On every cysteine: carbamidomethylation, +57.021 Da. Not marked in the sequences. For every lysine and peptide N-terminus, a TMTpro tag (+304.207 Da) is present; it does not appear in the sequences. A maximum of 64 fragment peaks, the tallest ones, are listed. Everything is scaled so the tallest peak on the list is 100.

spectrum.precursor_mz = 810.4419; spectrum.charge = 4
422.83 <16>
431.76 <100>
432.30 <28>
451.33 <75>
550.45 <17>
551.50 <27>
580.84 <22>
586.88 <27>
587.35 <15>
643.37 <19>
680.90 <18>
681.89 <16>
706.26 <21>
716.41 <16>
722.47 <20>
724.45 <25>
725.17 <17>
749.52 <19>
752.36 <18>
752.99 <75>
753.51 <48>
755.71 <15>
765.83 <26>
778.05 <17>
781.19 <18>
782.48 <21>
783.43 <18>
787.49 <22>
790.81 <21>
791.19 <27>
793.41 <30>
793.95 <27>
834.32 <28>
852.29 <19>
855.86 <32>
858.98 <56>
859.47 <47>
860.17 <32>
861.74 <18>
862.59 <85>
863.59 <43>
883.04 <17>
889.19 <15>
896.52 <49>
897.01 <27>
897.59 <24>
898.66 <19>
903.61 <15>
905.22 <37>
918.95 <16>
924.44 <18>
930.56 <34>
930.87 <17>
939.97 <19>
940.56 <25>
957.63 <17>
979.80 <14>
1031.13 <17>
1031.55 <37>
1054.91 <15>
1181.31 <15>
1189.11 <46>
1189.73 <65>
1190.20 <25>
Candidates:
#1 DIAQQLQATCTSLGSSIQGLPTNVK (probable)
Molecular formula: C126[13C]14H238N34[15N]4O46S
Mass error: -4.3 ppm
Matched intensity: 34%
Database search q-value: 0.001
Observed mass: 3237.738 Da
Order not shown by the fragments: D1-C10, T11-L13, S16-L20, P21-N23
Explained peaks:
422.83 <16> unassigned
431.76 <100> y5++
432.30 <28> unassigned
451.33 <75> y1
550.45 <17> y2
551.50 <27> unassigned
580.84 <22> unassigned
586.88 <27> unassigned
587.35 <15> unassigned
643.37 <19> unassigned
680.90 <18> unassigned
681.89 <16> unassigned
706.26 <21> unassigned
716.41 <16> unassigned
722.47 <20> unassigned
724.45 <25> y11++
725.17 <17> unassigned
749.52 <19> unassigned
752.36 <18> unassigned
752.99 <75> y12++
753.51 <48> unassigned
755.71 <15> unassigned
765.83 <26> unassigned
778.05 <17> unassigned
781.19 <18> unassigned
782.48 <21> unassigned
783.43 <18> unassigned
787.49 <22> unassigned
790.81 <21> unassigned
791.19 <27> unassigned
793.41 <30> unassigned
793.95 <27> unassigned
834.32 <28> unassigned
852.29 <19> unassigned
855.86 <32> unassigned
858.98 <56> b13-H2O++
859.47 <47> unassigned
860.17 <32> unassigned
861.74 <18> unassigned
862.59 <85> y5
863.59 <43> y5 isotope
883.04 <17> unassigned
889.19 <15> unassigned
896.52 <49> b14++
897.01 <27> unassigned
897.59 <24> unassigned
898.66 <19> unassigned
903.61 <15> y15++
905.22 <37> unassigned
918.95 <16> unassigned
924.44 <18> unassigned
930.56 <34> unassigned
930.87 <17> unassigned
939.97 <19> b15++
940.56 <25> unassigned
957.63 <17> y6-H2O
979.80 <14> unassigned
1031.13 <17> unassigned
1031.55 <37> unassigned
1054.91 <15> unassigned
1181.31 <15> unassigned
1189.11 <46> b20++
1189.73 <65> unassigned
1190.20 <25> unassigned

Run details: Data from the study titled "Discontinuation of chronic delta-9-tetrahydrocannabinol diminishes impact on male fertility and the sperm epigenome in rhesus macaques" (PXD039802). Species of origin: Macaca mulatta. Recorded for this sample: run type: fraction series; material: seminal fluid; mixed conditions: pre-THC, moderate THC, heavy THC and post-discontinuation samples plus pooled reference. Enzyme used for proteolysis: trypsin. The mass spectrometer used for acquisition was Orbitrap Fusion. MS2 resolution: low (0.5 m/z tolerance).